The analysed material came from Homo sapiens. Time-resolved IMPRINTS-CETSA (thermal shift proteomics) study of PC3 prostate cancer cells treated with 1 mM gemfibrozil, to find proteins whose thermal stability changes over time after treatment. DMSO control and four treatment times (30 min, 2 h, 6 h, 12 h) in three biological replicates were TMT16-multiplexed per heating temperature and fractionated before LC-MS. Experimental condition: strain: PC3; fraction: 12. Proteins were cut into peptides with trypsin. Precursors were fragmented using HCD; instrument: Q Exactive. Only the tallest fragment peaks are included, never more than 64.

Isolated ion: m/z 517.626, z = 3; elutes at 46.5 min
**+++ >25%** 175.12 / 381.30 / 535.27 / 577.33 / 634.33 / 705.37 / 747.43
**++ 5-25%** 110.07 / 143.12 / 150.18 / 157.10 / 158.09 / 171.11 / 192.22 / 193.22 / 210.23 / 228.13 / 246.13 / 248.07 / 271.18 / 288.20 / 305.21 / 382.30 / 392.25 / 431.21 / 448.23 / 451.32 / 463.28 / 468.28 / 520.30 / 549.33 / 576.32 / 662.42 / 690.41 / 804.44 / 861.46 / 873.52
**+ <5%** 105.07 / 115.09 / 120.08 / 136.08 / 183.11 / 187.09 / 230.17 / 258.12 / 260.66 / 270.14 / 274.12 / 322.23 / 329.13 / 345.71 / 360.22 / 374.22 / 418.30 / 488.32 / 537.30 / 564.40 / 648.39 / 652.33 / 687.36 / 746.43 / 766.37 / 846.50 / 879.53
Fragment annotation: {"175.12": "y1", "288.20": "y2", "448.23": "y3", "535.27": "y4", "634.33": "y5", "705.37": "y6", "804.44": "y7", "861.46": "y8", "392.25": "b1", "463.28": "b2", "520.30": "b3", "577.33": "b4", "690.41": "b5", "747.43": "b6", "846.50": "b7", "158.09": "y1-17", "271.18": "y2-17", "431.21": "y3-17", "687.36": "y6-18", "549.33": "a4", "662.42": "a5", "143.12": "internal GI-28", "157.10": "internal GV", "171.11": "internal GI", "228.13": "internal GGI", "246.13": "internal C[Carbamidomethyl]I-28", "248.07": "internal SC[Carbamidomethyl]", "274.12": "internal C[Carbamidomethyl]I", "305.21": "cleaved tag"}
Interpretation: [TMTpro]-SAGGIGVAVSC[Carbamidomethyl]IR
Estimated probability: 99%
Lower-ranked matches: none
Modified residues: a TMTpro tag on the N-terminus and carbamidomethylation on C11; Elemental formula: C59[13C]7H116N18[15N]2O20S; Monoisotopic mass: 1549.8571 Da; Matched intensity: 73%; Bonds covered: 12 of 12; Observed mass: 1549.856 Da